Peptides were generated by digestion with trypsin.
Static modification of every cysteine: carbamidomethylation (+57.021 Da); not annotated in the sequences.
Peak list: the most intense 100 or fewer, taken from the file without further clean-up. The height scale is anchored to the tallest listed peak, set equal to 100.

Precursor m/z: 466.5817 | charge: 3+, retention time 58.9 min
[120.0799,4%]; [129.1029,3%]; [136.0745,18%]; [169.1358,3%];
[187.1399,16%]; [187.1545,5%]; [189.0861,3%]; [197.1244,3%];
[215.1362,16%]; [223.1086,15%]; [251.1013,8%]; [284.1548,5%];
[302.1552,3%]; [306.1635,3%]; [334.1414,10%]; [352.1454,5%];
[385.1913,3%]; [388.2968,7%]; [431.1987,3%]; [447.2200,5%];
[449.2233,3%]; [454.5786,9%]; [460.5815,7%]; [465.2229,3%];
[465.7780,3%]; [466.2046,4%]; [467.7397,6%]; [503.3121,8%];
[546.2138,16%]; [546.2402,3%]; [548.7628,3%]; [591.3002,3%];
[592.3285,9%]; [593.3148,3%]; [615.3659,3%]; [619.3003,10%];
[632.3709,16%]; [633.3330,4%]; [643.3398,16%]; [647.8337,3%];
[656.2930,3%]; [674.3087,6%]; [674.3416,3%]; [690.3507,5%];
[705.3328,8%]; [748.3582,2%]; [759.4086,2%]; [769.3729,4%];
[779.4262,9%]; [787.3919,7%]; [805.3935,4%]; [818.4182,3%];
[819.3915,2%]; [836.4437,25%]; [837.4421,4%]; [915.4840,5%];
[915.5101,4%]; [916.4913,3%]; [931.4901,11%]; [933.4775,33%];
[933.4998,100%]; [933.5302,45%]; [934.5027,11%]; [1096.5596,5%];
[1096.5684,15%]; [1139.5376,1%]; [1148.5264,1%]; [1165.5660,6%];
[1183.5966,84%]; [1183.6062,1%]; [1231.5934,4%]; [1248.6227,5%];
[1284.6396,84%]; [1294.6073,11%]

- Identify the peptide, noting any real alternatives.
  1. ITSYPGFEDKLK [0.99]

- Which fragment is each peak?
  120.0799: immonium F | 129.1029: y1-H2O | 136.0745: immonium Y | 187.1399: a2 | 189.0861: internal TS | 197.1244: b2-H2O | 215.1362: b2 | 223.1086: internal SY-CO | 251.1013: internal SY | 284.1548: b3-H2O | 388.2968: y3 | 447.2200: b4-H2O | 460.5815: parent-H2O+++ | 503.3121: y4 | 546.2138: internal PGFED | 619.3003: b6 | 632.3709: y5 | 674.3087: internal PGFEDK | 748.3582: b7-H2O | 779.4262: y6 | 836.4437: y7 | 837.4421: y7 isotope | 915.4840: y8-H2O | 916.4913: y8-H2O isotope | 933.4998: y8 | 934.5027: y8 isotope | 1096.5684: y9 | 1165.5660: y10-H2O | 1183.5966: y10 | 1284.6396: y11

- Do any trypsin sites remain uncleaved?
  Yes, 1: after K10.

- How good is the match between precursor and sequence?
  -0.4 ppm, based on a calculated m/z of 466.5819.